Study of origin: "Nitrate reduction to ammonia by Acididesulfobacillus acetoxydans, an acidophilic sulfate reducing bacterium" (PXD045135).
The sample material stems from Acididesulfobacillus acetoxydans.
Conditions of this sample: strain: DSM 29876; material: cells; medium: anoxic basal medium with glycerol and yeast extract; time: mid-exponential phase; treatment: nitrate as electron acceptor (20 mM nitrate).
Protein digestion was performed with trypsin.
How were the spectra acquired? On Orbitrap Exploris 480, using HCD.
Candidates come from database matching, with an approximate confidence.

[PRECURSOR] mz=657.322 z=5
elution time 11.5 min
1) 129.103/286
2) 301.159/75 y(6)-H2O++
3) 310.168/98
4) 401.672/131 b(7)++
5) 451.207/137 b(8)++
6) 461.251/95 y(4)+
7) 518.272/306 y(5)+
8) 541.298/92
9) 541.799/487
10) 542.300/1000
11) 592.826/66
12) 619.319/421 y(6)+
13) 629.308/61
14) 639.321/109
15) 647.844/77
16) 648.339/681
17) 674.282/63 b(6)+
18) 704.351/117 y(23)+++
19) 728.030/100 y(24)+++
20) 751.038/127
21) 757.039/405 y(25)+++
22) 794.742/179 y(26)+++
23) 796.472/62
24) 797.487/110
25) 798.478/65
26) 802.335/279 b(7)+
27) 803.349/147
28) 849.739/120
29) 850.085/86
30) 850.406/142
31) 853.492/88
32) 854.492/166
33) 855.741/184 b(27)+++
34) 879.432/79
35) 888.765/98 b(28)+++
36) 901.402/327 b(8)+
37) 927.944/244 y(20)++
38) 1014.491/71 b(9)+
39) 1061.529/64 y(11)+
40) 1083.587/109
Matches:
1) DGSREEQVLSAGAKPSAGSEAGHGQTGVTGSQAR: probable
Modified residues: none | Calculated monoisotopic mass: 3281.5621 Da | Matched intensity: 44% | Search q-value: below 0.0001 | Source protein: Ribonucleoside-diphosphate reductase (DEACI_0682, A0A8S0VVS0) | Precursor neutral mass: 3281.574 Da | Order not shown by the fragments: D1-E6, G12-K14, P15-H23, G24-G27, S31-R34